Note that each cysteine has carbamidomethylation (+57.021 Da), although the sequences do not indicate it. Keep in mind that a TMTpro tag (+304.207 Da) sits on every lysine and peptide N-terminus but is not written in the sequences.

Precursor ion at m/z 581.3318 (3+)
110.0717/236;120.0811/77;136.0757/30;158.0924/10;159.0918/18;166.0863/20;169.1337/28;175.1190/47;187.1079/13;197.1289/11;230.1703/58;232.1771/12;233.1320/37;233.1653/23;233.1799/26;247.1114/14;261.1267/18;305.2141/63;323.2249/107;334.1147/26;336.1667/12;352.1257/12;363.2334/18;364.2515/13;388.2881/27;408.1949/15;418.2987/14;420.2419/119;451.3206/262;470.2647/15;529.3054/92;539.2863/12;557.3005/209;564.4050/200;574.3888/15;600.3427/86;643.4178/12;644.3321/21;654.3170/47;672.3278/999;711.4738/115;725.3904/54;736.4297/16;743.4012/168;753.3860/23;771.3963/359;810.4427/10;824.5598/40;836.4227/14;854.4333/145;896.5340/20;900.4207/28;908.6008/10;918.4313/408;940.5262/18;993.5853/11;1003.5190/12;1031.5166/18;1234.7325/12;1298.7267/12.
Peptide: DHDVM[Oxidation]LFLK [confident]
Mods: oxidation on M5
Formula: C67[13C]14H130N14[15N]4O21S
Theoretical neutral mass: 1740.9730 Da
Cleavages seen: 8 of 8
Source protein: Ubiquitin carboxyl-terminal hydrolase 7 (USP7, Q93009)
Observed mass: 1740.974 Da
Matched peaks: 110.0717 is imm H, 120.0811 is imm F, 233.1320 is int M[Oxidation]L-CO, 247.1114 is int VM[Oxidation], 261.1267 is int M[Oxidation]L, 305.2141 is intact tag, 408.1949 is int M[Oxidation]LF, 420.2419 is b1, 451.3206 is y1, 529.3054 is a2, 539.2863 is b2-H2O, 557.3005 is b2, 564.4050 is y2, 644.3321 is a3, 654.3170 is b3-H2O, 672.3278 is b3, 711.4738 is y3, 743.4012 is a4, 753.3860 is b4-H2O, 771.3963 is b4, 824.5598 is y4, 854.4333 is b5-CH4SO, 900.4207 is b5-H2O, 918.4313 is b5, 1003.5190 is a6, 1031.5166 is b6

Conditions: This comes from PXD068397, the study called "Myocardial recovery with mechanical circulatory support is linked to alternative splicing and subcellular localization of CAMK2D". The sample derives from Homo sapiens. Digestion enzyme: trypsin. Instrument = Q Exactive HF-X. Peaks come from MaxQuant's processed lists, in which most multiply charged fragments are given as 1+.